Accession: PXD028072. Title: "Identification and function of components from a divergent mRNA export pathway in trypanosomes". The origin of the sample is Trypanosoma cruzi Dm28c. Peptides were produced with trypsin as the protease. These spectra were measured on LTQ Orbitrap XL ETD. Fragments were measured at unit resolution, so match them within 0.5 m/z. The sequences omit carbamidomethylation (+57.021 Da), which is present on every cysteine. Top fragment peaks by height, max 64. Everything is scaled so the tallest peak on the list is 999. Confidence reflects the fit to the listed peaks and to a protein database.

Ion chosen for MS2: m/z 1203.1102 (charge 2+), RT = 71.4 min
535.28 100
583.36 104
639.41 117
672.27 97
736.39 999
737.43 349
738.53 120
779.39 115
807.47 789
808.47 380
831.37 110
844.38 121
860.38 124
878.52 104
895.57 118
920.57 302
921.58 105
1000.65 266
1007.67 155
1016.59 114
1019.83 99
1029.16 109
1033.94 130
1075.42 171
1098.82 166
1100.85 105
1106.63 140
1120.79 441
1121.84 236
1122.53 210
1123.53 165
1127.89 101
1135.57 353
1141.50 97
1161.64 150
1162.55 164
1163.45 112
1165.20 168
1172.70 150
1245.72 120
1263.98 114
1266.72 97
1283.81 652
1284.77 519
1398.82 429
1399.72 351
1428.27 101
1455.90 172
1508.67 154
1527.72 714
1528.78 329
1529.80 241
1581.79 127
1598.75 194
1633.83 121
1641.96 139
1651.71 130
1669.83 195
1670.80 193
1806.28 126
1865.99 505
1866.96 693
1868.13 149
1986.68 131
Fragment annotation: 639.41 is y5; 736.39 is y6; 737.43 is y6 13C; 807.47 is y7; 808.47 is y7 13C; 860.38 is b8-H2O; 878.52 is b8; 920.57 is y8; 921.58 is y8 13C; 1016.59 is y9-NH3; 1120.79 is y10; 1121.84 is y10 13C; 1122.53 is b10; 1123.53 is b10 13C; 1266.72 is y11-NH3; 1283.81 is y11; 1284.77 is y11 13C; 1398.82 is y12; 1399.72 is y12 13C; 1527.72 is y13; 1528.78 is y13 13C; 1581.79 is b14-NH3; 1598.75 is b14; 1669.83 is b15; 1670.80 is b15 13C; 1865.99 is y16; 1866.96 is y16 13C
Leading candidate: (-17.03)-QKGNEPQIEDYSIIAPGFFIR, 99%
Modified residues: cyclisation to pyroglutamate on the N-terminus
Theoretical neutral mass: 2404.2063 Da
Explained intensity: 64%
Cleavages seen: 9 of 20
Protein: ABC transporter (TCDM_08166, V5D8T8)
Location: 30-50
Species: Trypanosoma cruzi
Precursor neutral mass: 2404.206 Da